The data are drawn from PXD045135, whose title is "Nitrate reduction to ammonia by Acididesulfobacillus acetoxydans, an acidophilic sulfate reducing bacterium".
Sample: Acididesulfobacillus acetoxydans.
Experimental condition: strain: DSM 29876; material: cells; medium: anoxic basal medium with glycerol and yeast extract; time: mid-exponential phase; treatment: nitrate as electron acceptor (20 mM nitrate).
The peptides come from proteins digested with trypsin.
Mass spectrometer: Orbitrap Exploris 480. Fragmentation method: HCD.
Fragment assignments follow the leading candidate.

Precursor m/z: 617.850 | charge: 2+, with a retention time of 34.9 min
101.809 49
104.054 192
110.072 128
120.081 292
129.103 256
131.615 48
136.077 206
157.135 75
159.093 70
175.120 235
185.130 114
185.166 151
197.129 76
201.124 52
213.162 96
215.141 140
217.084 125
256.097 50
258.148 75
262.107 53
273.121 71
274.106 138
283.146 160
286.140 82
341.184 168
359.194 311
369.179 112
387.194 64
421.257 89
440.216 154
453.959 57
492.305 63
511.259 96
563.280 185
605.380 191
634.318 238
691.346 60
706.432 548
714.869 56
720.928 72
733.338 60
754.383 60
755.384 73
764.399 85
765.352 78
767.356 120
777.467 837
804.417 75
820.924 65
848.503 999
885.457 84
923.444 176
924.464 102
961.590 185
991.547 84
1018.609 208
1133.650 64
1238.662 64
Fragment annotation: y1 +R = 175.12; y3 +FV = 421.26; y5 +LA = 605.38; y6 +T = 706.43; y7 +A = 777.47; y8 +A = 848.50; y9 +L = 961.59; y10 +G = 1018.61; y11 +N[+0.9840] = 1133.65; b2 +TN[+0.9840] = 217.08; b3 +G = 274.11; b4 +L = 387.19; b3-H2O = 256.10; b4-H2O = 369.18; b5-H2O = 440.22; b6-H2O = 511.26; a4 = 359.19; internal LA-CO = 157.14; internal LA = 185.13; internal TL-H2O = 197.13; internal TL = 215.14; internal N[+0.9840]GL = 286.14; imm F = 120.08
Candidates, best first:
1. TN[+0.9840]GLAATLAFVR	almost certain
Mods: deamidation on N2
Source protein: CRISPR type III-B/RAMP module-associated protein Cmr5 (DEACI_0429, A0A8S0WHN3)
Observed mass: 1233.685 Da
Order not shown by the fragments: L8-A9, F10-V11